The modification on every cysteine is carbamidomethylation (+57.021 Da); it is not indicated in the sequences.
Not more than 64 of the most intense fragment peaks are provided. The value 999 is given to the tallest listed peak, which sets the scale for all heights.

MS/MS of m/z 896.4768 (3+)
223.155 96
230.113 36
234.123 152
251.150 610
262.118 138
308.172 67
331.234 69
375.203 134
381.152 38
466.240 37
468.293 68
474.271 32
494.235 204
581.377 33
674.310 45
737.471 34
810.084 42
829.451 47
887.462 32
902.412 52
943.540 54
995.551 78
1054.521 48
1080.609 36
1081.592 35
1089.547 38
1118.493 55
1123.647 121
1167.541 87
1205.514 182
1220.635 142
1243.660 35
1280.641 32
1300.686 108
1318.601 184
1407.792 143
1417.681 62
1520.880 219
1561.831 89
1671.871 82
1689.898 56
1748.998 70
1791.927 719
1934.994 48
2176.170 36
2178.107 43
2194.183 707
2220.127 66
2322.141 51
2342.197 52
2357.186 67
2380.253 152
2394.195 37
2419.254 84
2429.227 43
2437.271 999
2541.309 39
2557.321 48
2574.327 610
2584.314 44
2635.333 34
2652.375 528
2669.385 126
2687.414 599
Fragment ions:
331.23 y3
468.29 y4
581.38 y5
737.47 y7
995.55 y9
1123.65 y10
1407.79 y14
1520.88 y15
1749.00 y17
2194.18 y21
2380.25 y23
2437.27 y24
2574.33 y25
251.15 b2
308.17 b3
494.24 b5
1167.54 b11
2220.13 b22
2357.19 b23
2541.31 b25
2176.17 y21-18
2419.25 y24-18
2557.32 y25-17
223.16 a2
466.24 a5
2687.41 precursor
234.12 NF-28 internal
262.12 NF internal
375.20 NFL internal
381.15 HGGE internal
674.31 PSNFLD internal
Best hit: LHGGEPSNFLDLGGGIKEEGVLHALK
Assignment confidence: high
Precursor mass error: +0.3 ppm
Intensity explained: 65%
Source protein: Succinate--CoA ligase [GDP-forming] subunit beta, mitochondrial (NEMVEDRAFT_v1g163681, A7RX31)
Protein positions: 326-351
Precursor neutral mass: 2686.409 Da
Order taken from the database: G4-E5, P6-F9, L10-D11, G13-I16, G20-V21, A24-L25

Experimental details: Sample: Nematostella vectensis. The proteins were cleaved with trypsin. The measurements were made on Q Exactive. Fragment m/z values are singly charged equivalents where a charge could be assigned, and as recorded otherwise.